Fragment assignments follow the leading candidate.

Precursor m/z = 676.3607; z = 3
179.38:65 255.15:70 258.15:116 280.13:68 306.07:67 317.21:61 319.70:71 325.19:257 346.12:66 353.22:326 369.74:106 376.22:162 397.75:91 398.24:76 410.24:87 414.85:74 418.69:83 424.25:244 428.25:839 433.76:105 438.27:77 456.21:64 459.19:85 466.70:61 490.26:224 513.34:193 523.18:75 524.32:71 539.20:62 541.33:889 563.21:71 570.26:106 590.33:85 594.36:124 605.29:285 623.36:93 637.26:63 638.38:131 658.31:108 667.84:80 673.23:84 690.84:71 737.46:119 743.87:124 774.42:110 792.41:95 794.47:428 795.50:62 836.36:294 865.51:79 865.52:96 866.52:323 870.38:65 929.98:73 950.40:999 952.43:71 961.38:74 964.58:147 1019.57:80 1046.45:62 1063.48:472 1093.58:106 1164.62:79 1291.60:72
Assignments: {"y4+": 376.22, "y5+": 490.26, "y6+": 605.29, "y8+": 836.36, "y8++": 418.69, "y9+": 950.40, "y10+": 1063.48, "y15++": 743.87, "b2+": 258.15, "b4+": 428.25, "b5+": 541.33, "b6+": 638.38, "b7+": 737.46, "b8+": 794.47, "b9+": 865.52, "b10+": 964.58, "y7-H2O+": 658.31, "y9-H2O++": 466.70, "y10-NH3+": 1046.45, "b3-H2O+": 353.22, "b4-H2O+": 410.24, "a5+": 513.34, "int(PVGA)": 325.19, "int(AVIN)": 398.24, "int(PVGAV)": 424.25}
Peptide: (+57.02)-ISLGLPVGAVINC(+57.02)ADNTGAK
ID confidence: 75%

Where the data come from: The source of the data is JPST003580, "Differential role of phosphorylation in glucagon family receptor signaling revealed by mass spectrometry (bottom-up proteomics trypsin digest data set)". Biological source: Homo sapiens. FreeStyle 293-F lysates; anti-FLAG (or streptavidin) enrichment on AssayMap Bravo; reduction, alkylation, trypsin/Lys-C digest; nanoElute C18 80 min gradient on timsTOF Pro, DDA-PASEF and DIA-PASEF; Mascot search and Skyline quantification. Conditions of this sample: strain: FreeStyle 293-F; material: cells; treatment: vehicle (DMSO); time: 10 min. Peptides were generated by digestion with trypsin.